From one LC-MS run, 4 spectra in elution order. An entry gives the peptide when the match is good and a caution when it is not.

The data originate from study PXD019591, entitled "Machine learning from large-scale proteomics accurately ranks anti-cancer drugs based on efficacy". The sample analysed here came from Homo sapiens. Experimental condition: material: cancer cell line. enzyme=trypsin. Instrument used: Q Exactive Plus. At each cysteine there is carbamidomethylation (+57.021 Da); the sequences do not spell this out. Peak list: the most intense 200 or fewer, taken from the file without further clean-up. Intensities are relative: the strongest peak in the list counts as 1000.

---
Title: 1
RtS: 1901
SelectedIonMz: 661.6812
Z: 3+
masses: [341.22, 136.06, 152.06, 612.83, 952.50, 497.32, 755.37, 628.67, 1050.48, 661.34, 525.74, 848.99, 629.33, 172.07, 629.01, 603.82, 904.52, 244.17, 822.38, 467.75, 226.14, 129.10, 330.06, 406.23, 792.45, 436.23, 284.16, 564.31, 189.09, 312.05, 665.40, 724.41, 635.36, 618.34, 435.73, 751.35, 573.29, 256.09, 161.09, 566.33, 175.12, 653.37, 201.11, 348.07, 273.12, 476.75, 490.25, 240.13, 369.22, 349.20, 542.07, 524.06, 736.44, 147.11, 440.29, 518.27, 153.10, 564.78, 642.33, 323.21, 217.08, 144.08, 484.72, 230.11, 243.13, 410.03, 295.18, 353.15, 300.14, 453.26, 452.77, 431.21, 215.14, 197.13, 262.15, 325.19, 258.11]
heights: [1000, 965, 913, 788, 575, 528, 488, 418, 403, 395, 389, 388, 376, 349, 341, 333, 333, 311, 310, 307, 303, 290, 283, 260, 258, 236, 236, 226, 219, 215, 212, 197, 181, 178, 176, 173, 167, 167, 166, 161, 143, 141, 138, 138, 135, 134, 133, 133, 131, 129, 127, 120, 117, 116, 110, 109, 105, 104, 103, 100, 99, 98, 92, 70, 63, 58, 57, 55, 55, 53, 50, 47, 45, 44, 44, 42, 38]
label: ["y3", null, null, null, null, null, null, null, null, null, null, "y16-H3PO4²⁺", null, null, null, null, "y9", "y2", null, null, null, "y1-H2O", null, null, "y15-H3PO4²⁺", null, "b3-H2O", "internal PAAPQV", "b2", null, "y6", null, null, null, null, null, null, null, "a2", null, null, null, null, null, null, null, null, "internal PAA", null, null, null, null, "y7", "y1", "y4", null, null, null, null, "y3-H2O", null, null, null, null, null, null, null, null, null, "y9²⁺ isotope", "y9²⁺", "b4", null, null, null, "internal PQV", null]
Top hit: STLEQKPS[+79.9663]KPAAPQVPPK
Confidence: very strong
Could also be: none in contention

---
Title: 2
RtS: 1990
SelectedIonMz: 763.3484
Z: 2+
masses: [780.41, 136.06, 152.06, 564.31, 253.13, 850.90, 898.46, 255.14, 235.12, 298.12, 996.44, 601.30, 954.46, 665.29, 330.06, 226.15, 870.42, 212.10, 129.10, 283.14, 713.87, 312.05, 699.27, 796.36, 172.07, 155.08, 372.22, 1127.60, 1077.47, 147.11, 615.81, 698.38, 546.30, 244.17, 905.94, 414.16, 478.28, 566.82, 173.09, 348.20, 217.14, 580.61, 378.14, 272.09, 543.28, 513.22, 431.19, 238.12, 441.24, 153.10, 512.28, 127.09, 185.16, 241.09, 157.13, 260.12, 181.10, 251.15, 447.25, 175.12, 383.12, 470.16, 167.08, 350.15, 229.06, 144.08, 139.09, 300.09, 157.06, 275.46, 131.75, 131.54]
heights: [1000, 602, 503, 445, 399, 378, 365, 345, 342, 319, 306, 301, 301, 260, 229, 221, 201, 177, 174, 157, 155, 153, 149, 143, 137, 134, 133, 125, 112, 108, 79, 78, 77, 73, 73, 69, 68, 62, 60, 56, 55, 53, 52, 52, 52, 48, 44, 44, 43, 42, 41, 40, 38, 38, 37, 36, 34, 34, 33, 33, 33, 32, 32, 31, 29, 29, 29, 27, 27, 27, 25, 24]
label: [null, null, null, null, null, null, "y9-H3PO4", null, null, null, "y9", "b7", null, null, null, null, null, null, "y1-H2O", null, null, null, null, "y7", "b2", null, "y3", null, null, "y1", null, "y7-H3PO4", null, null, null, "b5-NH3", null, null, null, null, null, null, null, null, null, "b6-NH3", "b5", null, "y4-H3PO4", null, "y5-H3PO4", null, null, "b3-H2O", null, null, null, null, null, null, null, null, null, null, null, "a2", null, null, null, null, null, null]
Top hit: NGSTAVAESVAS[+79.9663]PQK
Confidence: very strong
Could also be: none in contention

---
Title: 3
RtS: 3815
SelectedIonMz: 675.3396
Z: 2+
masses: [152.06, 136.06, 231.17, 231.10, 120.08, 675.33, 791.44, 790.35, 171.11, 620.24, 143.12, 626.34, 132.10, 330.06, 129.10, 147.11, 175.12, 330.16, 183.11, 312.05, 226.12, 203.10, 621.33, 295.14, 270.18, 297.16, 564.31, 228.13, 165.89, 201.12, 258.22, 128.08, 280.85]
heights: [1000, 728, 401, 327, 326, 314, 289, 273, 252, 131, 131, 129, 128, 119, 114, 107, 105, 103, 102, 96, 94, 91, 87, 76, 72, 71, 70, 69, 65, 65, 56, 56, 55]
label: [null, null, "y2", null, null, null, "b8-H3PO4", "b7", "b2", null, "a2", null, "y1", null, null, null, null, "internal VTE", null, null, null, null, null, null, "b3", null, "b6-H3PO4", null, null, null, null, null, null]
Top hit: AVVQS[+79.9663]PQVTEVL
Confidence: very strong
Could also be: none in contention

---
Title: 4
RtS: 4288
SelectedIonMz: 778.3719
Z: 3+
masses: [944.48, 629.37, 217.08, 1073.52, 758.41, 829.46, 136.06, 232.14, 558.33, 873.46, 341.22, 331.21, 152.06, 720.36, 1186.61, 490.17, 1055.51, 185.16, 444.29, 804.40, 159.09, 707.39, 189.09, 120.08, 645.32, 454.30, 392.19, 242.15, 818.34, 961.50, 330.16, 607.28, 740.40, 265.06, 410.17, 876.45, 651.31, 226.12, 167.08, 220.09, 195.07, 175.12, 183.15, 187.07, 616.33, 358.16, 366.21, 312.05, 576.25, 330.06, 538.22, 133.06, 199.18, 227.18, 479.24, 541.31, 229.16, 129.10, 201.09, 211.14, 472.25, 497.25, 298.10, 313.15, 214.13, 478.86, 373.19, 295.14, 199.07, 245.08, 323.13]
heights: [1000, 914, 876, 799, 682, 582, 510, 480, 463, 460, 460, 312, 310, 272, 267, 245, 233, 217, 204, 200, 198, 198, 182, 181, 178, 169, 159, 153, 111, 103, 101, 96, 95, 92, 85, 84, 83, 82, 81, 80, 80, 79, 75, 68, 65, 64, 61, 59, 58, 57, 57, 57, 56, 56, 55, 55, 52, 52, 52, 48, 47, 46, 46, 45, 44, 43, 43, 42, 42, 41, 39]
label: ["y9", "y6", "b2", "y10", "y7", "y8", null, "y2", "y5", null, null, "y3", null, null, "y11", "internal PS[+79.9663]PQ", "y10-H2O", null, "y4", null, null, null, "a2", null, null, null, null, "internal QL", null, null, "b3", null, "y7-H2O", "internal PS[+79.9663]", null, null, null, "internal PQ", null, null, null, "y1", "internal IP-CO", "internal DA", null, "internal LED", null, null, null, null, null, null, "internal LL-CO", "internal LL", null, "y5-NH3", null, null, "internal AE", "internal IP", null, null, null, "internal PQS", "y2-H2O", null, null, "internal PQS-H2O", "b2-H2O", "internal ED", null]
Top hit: SEIPS[+79.9663]PQSQLLEDAEANLVGR
Confidence: moderate
Could also be: SEIPSPQS[+79.9663]QLLEDAEANLVGR - very weak
Positional isomers that this scan does not fully resolve.